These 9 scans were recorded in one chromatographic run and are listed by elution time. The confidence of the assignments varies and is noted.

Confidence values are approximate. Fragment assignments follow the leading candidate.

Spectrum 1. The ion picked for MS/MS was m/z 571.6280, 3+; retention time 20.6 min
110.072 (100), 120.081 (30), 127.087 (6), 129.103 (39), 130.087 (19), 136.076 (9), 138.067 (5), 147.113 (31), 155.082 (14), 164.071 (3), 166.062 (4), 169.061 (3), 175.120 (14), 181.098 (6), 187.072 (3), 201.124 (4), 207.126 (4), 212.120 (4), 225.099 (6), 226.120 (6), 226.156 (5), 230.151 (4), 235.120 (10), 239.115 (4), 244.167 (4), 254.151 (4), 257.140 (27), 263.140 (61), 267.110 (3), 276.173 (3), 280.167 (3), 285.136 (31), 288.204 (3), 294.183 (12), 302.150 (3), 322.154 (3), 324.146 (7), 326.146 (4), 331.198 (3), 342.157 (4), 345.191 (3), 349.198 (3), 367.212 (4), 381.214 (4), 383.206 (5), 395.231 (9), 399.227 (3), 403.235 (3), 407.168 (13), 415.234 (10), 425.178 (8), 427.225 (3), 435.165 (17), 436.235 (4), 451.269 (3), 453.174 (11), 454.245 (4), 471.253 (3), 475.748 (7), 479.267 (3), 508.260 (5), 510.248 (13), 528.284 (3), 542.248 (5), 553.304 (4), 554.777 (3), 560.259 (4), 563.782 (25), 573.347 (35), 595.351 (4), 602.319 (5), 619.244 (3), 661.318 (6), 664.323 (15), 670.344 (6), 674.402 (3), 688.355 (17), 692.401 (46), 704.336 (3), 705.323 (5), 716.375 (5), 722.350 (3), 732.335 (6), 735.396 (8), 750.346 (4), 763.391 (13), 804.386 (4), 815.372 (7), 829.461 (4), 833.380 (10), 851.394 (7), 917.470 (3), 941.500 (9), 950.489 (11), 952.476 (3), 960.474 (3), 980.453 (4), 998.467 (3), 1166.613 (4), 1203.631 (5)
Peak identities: 263.140 [y2+ +PF]; 716.375 [y6+]; 427.225 [y7++ +H]; 950.489 [y8+ +P]; 475.748 [y8++]; 1203.631 [y11+ +PGV]; 602.319 [y11++]; 285.136 [b2+ +HF]; 342.157 [b3+ +G]; 510.248 [b5+ +PA]; 664.323 [b7+ +PG]; 763.391 [b8+ +V]; 324.146 [b3-H2O+]; 257.140 [a2+]; 735.396 [a8+]; 226.120 [internal GPA]; 254.151 [internal PGV]; 302.150 [internal FGP]; 322.154 [internal PHS]; 326.146 [internal SHT]; 349.198 [internal HTK-H2O]; 367.212 [internal HTK]; 454.245 [internal SHTK]; 560.259 [internal PHSHT]; 688.355 [internal PHSHTK]; 110.072 [imm. H]; 120.081 [imm. F]
Ranked matches:
1) HFGPAPGVPHSHTKPF [99%]
Modifications: none | Error: +2.3 ppm | Intensity explained: 42% | Residues whose order the peaks leave open: H1-F2, P4-A5, P6-G7, S11-K14, P15-F16

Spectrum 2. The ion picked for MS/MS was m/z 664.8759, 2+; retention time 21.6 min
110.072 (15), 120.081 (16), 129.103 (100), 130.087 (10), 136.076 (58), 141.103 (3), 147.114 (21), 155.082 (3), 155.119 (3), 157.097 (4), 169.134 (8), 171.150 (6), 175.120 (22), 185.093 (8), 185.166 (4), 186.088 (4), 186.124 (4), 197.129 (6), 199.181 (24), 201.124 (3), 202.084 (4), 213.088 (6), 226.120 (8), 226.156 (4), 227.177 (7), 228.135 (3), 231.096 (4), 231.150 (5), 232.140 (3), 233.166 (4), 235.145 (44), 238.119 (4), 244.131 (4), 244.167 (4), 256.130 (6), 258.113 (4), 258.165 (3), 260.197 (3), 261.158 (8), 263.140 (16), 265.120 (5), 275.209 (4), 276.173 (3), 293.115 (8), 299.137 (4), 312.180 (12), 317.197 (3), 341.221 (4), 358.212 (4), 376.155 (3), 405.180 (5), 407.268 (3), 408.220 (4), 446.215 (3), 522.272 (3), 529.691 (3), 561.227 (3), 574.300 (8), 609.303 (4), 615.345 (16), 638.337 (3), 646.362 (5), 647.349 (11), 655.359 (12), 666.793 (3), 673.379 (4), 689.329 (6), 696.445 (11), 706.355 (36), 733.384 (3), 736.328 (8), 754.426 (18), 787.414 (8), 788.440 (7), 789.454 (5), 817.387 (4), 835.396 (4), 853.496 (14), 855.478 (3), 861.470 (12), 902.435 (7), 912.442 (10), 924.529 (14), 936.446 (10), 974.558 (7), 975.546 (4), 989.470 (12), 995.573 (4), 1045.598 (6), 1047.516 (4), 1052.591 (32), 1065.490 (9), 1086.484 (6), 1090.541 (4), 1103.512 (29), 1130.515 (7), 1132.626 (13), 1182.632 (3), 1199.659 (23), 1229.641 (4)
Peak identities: 175.120 [y1+ +R]; 312.180 [y2+ +H]; 655.359 [y5+ +TLE]; 754.426 [y6+ +V]; 853.496 [y7+ +V]; 924.529 [y8+ +A]; 995.573 [y9+ +A]; 1052.591 [y10+ +G]; 1199.659 [y11+ +F]; 276.173 [b2+ +KF]; 638.337 [y5-NH3+]; 1182.632 [y11-NH3+]; 258.165 [b2-H2O+]; 341.221 [internal AAVV]; 110.072 [imm. H]; 120.081 [imm. F]
Ranked matches:
1) KFGAAVVTLEHR as its M+1 isotope [99%]
Modifications: none | Intensity explained: 21% | Residues whose order the peaks leave open: T8-E10

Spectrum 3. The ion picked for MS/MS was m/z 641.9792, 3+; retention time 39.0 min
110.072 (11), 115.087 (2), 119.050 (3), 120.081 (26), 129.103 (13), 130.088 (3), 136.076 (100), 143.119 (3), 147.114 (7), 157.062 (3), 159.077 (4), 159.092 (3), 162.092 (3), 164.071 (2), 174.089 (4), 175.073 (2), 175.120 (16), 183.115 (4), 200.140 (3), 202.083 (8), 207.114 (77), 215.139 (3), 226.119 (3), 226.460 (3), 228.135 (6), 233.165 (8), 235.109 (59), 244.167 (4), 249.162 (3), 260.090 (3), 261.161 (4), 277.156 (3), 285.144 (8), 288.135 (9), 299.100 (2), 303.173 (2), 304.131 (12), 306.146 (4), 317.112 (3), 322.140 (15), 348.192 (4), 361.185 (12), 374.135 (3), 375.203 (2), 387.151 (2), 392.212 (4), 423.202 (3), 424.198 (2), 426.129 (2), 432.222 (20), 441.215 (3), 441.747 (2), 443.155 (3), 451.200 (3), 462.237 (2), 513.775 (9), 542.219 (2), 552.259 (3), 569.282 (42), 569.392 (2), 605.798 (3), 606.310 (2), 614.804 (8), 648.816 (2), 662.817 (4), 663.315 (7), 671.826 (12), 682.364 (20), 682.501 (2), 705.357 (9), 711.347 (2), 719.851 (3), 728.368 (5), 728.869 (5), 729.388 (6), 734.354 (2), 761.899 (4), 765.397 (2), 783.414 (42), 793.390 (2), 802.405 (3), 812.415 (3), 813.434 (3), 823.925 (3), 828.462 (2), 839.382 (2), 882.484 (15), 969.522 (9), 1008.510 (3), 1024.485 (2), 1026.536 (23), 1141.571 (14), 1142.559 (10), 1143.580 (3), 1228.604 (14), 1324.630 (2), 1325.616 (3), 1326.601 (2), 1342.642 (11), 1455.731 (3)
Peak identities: 175.120 [y1+ +R]; 361.185 [y3+ +GE]; 432.222 [y4+ +A]; 569.282 [y5+ +H]; 285.144 [y5++]; 682.364 [y6+ +I]; 783.414 [y7+ +T]; 392.212 [y7++]; 882.484 [y8+ +V]; 441.747 [y8++]; 969.522 [y9+ +S]; 1026.536 [y10+ +G]; 513.775 [y10++]; 1141.571 [y11+ +D]; 1228.604 [y12+ +S]; 614.804 [y12++]; 1342.642 [y13+ +N]; 671.826 [y13++]; 1455.731 [y14+ +L]; 728.368 [y14++]; 235.109 [b2+ +YA]; 322.140 [b3+ +S]; 552.259 [y5-NH3+]; 765.397 [y7-H2O+]; 605.798 [y12-H2O++]; 1324.630 [y13-H2O+]; 1325.616 [y13-NH3+]; 662.817 [y13-H2O++]; 663.315 [y13-NH3++]; 719.851 [y14-NH3++]; 793.390 [y15-NH3++]; 304.131 [b3-H2O+]; 451.200 [b4-H2O+]; 207.114 [a2+]; 159.077 [internal AS]; 174.089 [internal NS-CO]; 200.140 [internal LN-CO]; 202.083 [internal NS]; 215.139 [internal TI]; 228.135 [internal LN]; 233.165 [internal FL-CO]; 260.090 [internal SDG]; 261.161 [internal FL]; 288.135 [internal ASF-H2O]; 299.100 [internal NSD-H2O]; 306.146 [internal ASF]; 317.112 [internal NSD]; 348.192 [internal SFL]; 374.135 [internal NSDG]; 375.203 [internal FLN]; 462.237 [internal SFLN]; 110.072 [imm. H]; 120.081 [imm. F]; 136.076 [imm. Y]; 728.869 [y14++ 13C]
Ranked matches:
1) YASFLNSDGSVTIHAGER [75%]

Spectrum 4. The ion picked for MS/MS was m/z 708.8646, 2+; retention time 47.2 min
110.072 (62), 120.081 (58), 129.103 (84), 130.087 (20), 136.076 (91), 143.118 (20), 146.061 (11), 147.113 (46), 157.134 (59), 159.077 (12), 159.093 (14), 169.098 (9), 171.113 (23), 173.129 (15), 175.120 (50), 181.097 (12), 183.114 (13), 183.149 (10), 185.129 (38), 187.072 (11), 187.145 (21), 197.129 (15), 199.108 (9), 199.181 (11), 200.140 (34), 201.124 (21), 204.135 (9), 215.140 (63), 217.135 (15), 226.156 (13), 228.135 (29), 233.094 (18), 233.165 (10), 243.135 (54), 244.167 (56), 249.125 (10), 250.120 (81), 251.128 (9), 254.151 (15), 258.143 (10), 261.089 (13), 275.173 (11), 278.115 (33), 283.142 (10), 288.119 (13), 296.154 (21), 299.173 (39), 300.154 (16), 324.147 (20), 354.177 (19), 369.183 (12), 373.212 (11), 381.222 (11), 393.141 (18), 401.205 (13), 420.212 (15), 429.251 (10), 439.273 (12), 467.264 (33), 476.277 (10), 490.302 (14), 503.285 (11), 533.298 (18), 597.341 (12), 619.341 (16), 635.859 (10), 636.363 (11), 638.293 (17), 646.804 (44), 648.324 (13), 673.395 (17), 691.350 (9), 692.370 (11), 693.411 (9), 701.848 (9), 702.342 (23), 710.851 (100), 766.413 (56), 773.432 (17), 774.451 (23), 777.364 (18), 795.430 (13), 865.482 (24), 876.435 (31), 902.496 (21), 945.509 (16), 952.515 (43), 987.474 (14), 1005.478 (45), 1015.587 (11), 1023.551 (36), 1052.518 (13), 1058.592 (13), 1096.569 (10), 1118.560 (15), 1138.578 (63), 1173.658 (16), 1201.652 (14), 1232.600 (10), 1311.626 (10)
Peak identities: -
Ranked matches: no confident match

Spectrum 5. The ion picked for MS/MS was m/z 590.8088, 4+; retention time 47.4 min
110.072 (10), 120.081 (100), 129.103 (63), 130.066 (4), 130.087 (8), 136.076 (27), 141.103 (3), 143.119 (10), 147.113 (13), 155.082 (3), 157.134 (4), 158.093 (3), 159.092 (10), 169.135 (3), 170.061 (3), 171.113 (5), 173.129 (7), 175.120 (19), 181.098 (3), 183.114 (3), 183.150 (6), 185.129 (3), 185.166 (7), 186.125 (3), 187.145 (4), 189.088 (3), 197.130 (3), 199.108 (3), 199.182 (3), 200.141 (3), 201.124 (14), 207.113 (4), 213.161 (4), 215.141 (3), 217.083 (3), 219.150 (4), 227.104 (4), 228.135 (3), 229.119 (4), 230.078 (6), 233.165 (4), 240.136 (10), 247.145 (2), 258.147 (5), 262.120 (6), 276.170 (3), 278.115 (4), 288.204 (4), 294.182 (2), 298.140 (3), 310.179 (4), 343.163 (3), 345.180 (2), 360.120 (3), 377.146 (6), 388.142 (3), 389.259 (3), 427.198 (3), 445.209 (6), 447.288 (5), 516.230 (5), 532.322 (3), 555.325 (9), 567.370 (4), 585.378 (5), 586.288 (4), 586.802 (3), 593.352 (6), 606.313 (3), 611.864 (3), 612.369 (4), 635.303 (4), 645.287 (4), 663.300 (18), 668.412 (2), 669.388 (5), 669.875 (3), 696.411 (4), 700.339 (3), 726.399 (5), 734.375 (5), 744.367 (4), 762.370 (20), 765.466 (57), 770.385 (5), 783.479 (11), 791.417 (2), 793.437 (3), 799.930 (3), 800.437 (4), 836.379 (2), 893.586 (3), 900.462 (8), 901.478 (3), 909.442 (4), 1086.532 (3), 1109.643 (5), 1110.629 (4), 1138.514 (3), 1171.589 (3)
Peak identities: 175.120 [y1+ +R]; 288.204 [y2+ +L]; 585.378 [y5+ +PSI]; 668.412 [y6+ +T(-18.01)]; 765.466 [y7+ +P]; 447.288 [y8++ +K]; 1109.643 [y10+ +SE]; 555.325 [y10++]; 611.864 [y11++ +I]; 669.388 [y12++ +D]; 726.399 [y13++ +N]; 799.930 [y14++ +F]; 258.147 [b2+ +KE]; 516.230 [b4+ +EE]; 663.300 [b5+ +F]; 762.370 [b6+ +V]; 909.442 [b7+ +F]; 1138.514 [b9+ +ND]; 158.093 [y1-NH3+]; 567.370 [y5-H2O+]; 791.417 [y14-NH3++]; 240.136 [b2-H2O+]; 645.287 [b5-H2O+]; 744.367 [b6-H2O+]; 635.303 [a5+]; 734.375 [a6+]; 173.129 [internal IS-CO]; 181.098 [internal PT(-18.01)]; 183.114 [internal IS-H2O]; 189.088 [internal SE-CO]; 201.124 [internal IS]; 217.083 [internal SE]; 219.150 [internal FV-CO]; 229.119 [internal DI]; 230.078 [internal ND]; 247.145 [internal FV]; 262.120 [internal FN]; 343.163 [internal NDI]; 345.180 [internal SEK]; 377.146 [internal FND]; 120.081 [imm. F]; 612.369 [y11++ 13C]; 800.437 [y14++ 13C]
Ranked matches:
1) KEEEFVFNDISEKPT(-18.01)PSILR [75%]
2) KEEEFVFNDISEKPTPS(-18.01)ILR [10%]
The site of the modification is ambiguous.

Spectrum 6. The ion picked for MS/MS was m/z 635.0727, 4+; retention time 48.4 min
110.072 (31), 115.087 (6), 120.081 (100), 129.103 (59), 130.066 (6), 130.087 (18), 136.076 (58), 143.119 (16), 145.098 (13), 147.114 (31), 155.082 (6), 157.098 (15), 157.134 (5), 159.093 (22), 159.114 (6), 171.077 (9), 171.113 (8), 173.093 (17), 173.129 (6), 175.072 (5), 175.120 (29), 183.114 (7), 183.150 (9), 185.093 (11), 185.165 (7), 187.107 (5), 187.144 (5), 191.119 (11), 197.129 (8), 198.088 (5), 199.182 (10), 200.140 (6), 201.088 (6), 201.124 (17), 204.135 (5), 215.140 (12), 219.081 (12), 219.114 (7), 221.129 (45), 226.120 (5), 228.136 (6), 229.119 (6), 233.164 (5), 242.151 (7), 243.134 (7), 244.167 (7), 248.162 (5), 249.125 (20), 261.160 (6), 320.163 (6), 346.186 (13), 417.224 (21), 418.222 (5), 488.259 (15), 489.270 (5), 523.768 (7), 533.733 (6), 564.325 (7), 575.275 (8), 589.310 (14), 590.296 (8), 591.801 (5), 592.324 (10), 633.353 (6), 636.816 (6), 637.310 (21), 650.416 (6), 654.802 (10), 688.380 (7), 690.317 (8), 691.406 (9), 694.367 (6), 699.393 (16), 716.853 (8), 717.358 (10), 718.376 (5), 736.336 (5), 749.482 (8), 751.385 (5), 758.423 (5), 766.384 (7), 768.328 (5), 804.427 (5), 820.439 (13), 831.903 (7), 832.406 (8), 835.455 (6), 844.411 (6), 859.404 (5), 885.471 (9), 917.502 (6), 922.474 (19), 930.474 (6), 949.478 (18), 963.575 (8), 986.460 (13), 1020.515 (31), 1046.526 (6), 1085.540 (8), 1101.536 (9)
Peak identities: 175.120 [y1+ +R]; 346.186 [y3+ +GN]; 417.224 [y4+ +A]; 488.259 [y5+ +A]; 589.310 [y6+ +T]; 718.376 [y14++]; 859.404 [b6+]; 1101.536 [b8+ +LE]; 716.853 [b11++ +PPH]; 766.384 [b12++ +V]; 831.903 [b13++ +M]; 219.114 [b3-H2O++]; 110.072 [imm. H]; 120.081 [imm. F]; 136.076 [imm. Y]; 717.358 [b11++ 13C]; 832.406 [b13++ 13C]
Ranked matches:
1) KYYQFELEPPHVMITATAAGNR as its M+1 isotope [90%]
Modifications: none | Intensity explained: 29% | Residues whose order the peaks leave open: K1-E6, L7-E8, P9-H11, I14-A16, G20-N21

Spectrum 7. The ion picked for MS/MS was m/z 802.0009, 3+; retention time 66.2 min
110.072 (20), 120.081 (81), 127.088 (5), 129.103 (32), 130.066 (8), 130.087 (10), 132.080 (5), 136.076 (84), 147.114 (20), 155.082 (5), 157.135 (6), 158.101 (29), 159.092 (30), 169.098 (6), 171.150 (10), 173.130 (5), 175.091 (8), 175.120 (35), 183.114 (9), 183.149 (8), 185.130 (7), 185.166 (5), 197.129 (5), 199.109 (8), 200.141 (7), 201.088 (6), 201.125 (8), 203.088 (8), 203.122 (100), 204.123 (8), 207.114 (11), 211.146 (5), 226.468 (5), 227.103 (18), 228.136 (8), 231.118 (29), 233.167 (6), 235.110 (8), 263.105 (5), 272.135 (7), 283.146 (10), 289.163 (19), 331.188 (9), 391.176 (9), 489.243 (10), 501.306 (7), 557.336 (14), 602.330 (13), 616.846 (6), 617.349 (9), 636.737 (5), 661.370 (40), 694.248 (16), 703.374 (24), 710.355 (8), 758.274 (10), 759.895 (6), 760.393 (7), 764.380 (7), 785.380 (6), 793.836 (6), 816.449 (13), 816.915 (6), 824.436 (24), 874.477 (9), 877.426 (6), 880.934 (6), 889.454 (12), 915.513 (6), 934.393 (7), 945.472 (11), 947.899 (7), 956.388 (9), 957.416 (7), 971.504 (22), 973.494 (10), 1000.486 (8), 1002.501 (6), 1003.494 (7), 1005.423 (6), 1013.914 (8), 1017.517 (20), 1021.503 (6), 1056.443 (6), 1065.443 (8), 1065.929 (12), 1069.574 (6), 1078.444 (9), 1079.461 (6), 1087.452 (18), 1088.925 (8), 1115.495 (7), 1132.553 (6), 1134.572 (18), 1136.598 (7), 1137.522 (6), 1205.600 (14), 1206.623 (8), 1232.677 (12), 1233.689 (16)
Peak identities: 175.120 [y1+ +R]; 289.163 [y2+ +N]; 489.243 [y4+ +AE]; 602.330 [y5+ +L]; 703.374 [y6+ +T]; 889.454 [y7+ +W]; 1017.517 [y8+ +Q]; 1132.553 [y9+ +D]; 956.388 [y16++]; 1013.914 [y17++ +D]; 1087.452 [y18++ +F]; 231.118 [b2+ +MV]; 272.135 [y2-NH3+]; 1000.486 [y8-NH3+]; 947.899 [y16-NH3++]; 1078.444 [y18-H2O++]; 203.122 [a2+]; 157.135 [internal LA-CO]; 185.130 [internal LA]; 201.088 [internal AE]; 207.114 [internal YA-CO]; 235.110 [internal YA]; 263.105 [internal FD]; 120.081 [imm. F]; 136.076 [imm. Y]; 159.092 [imm. W]
Ranked matches:
1) MVFDYYASGAEDQWTLAENR plus a calcium ion in place of two protons (+37.947 Da), site not determined [90%]

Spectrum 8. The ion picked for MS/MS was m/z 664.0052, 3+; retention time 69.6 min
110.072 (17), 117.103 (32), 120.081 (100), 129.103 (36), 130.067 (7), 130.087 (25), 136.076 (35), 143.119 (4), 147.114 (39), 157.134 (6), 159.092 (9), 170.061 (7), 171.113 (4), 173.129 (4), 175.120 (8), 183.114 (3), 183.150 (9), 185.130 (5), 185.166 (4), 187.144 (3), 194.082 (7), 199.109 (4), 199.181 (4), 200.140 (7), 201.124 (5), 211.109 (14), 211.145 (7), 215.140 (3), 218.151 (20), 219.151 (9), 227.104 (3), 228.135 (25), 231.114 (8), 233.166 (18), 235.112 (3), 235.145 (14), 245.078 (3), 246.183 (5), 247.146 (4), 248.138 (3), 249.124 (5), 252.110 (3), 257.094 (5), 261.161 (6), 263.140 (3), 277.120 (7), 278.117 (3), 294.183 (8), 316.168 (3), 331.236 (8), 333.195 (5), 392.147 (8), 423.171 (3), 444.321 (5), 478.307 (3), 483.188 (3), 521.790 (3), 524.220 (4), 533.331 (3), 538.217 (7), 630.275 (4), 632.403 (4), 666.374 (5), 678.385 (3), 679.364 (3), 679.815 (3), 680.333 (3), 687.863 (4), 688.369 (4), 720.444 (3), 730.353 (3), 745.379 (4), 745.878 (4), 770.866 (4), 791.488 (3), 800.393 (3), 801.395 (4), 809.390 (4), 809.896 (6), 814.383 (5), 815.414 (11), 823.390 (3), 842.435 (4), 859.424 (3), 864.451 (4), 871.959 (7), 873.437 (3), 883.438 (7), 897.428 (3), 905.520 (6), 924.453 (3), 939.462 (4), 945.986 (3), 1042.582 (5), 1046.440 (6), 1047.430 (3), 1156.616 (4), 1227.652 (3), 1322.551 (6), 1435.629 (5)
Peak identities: 147.114 [y1+ +K]; 246.183 [y2+ +V]; 173.129 [y3++ +V]; 533.331 [y5+ +TS]; 632.403 [y6+ +V]; 864.451 [y16++]; 945.986 [y17++ +Y]; 263.140 [b2+ +VY]; 129.103 [y1-H2O+]; 130.087 [y1-NH3+]; 235.145 [a2+]; 136.076 [imm. Y]
Ranked matches:
1) VYNTLTDTELAVVTSVVK with a calcium ion in place of two protons (+37.947 Da); the site is not settled [40%]

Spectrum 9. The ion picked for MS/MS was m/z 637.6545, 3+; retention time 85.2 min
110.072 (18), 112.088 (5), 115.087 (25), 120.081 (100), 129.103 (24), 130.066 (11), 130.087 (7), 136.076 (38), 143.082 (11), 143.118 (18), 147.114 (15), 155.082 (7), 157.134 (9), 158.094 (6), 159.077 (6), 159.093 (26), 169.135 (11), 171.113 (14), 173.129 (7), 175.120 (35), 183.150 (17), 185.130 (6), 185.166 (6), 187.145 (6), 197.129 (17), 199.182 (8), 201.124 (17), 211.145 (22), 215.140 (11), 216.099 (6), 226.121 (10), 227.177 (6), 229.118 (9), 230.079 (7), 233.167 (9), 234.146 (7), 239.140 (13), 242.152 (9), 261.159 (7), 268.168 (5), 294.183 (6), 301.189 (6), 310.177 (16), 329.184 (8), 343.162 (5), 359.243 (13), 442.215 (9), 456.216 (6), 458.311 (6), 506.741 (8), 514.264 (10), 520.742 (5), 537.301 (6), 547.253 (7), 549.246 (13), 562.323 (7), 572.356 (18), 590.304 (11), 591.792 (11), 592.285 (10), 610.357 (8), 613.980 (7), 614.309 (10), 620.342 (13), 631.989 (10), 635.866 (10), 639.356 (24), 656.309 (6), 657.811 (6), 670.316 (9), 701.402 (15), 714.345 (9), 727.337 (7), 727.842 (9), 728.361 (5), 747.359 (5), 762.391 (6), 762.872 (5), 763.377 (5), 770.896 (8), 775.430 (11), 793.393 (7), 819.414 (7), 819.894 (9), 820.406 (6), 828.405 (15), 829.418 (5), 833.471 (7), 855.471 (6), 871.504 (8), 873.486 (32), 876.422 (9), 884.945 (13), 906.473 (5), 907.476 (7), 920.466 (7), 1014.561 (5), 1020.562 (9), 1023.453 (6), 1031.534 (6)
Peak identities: 175.120 [y1+ +R]; 359.243 [y3+ +IA]; 458.311 [y4+ +V]; 572.356 [y5+ +N]; 701.402 [y6+ +E]; 871.504 [y8+ +GL]; 657.811 [y11++ +FEE(+37.95)]; 714.345 [y12++ +L]; 770.896 [y13++ +L]; 828.405 [y14++ +D]; 884.945 [y15++ +L]; 590.304 [y15+++]; 920.466 [y16++ +A]; 613.980 [y16+++]; 143.082 [b2+ +AA]; 873.486 [b8+]; 158.094 [y1-NH3+]; 762.391 [y13-NH3++]; 819.414 [y14-H2O++]; 819.894 [y14-NH3++]; 876.422 [y15-NH3++]; 855.471 [b8-H2O+]; 115.087 [a2+]; 631.989 [precursor-NH3+++]; 343.162 [internal ENV]; 112.088 [imm. R-NH3]; 120.081 [imm. F]; 614.309 [y16+++ 13C]
Ranked matches:
1) AALDLLFEEGLENVIAR plus a calcium ion in place of two protons (+37.947 Da), site not determined [90%]

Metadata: Protease used: trypsin. Peptides were fragmented with HCD.